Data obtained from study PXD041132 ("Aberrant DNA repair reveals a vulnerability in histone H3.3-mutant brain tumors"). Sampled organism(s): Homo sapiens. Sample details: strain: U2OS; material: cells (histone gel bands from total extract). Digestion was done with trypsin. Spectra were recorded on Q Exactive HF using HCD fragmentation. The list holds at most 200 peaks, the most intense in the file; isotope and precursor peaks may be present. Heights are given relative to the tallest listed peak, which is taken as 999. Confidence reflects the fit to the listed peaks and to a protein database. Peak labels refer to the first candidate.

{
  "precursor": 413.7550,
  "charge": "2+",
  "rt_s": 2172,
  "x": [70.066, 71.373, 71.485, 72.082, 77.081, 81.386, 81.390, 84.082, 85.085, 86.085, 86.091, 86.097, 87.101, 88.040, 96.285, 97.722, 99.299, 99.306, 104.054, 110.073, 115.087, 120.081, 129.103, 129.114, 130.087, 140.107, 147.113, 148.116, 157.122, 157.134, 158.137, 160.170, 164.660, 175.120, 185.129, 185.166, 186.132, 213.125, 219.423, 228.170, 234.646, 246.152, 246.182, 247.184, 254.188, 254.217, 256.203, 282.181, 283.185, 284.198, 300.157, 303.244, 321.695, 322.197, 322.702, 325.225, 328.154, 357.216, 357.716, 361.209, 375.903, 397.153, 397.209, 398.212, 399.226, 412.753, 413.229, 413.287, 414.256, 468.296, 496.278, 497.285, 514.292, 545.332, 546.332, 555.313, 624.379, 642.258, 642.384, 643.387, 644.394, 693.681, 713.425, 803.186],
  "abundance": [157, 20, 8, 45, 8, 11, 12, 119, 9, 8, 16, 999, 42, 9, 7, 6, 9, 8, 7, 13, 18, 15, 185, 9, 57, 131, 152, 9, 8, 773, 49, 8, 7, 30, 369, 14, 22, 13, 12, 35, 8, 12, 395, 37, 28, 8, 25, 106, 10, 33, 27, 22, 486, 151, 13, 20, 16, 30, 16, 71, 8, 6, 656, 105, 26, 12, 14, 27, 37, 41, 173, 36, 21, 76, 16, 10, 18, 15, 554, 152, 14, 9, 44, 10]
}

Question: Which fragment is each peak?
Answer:
* 70.07 = P immonium
* 72.08 = V immonium
* 84.08 = K-NH3 immonium
* 85.09 = K-NH3 immonium iso1
* 86.10 = L/I immonium
* 87.10 = L/I immonium iso1
* 88.04 = D immonium
* 129.10 = y(1)-H2O
* 130.09 = y(1)-NH3
* 147.11 = y(1)
* 148.12 = y(1) iso1
* 157.13 = a(2)
* 158.14 = a(2) iso1
* 185.13 = b(2)
* 186.13 = b(2) iso1
* 228.17 = y(2)-H2O
* 246.18 = y(2)
* 247.18 = y(2) iso1
* 254.19 = a(3)
* 282.18 = b(3)
* 283.19 = b(3) iso1
* 300.16 = int. K[Propionyl]D
* 321.70 = y(5)++
* 322.20 = y(5)++ iso1
* 322.70 = y(5)++ iso2
* 357.22 = y(6)++
* 357.72 = y(6)++ iso1
* 361.21 = y(3)
* 397.21 = int. PK[Propionyl]D
* 398.21 = int. PK[Propionyl]D iso1
* 399.23 = int. K[Propionyl]DV
* 496.28 = int. PK[Propionyl]DV
* 497.29 = int. PK[Propionyl]DV iso1
* 545.33 = y(4)
* 546.33 = y(4) iso1
* 624.38 = y(5)-H2O
* 642.38 = y(5)
* 643.39 = y(5) iso1
* 644.39 = y(5) iso2
* 713.43 = y(6)

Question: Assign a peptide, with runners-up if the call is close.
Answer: {"LAPK[Propionyl]DVK": "probable"}

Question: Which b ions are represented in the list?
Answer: b2 and b3.

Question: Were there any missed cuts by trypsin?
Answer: No.

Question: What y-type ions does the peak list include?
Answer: y1, y2, y3, y4, y5 and y6.

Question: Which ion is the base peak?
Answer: The peak at m/z 86.097 is the ion L/I immonium, which here means the immonium ion of leucine or isoleucine.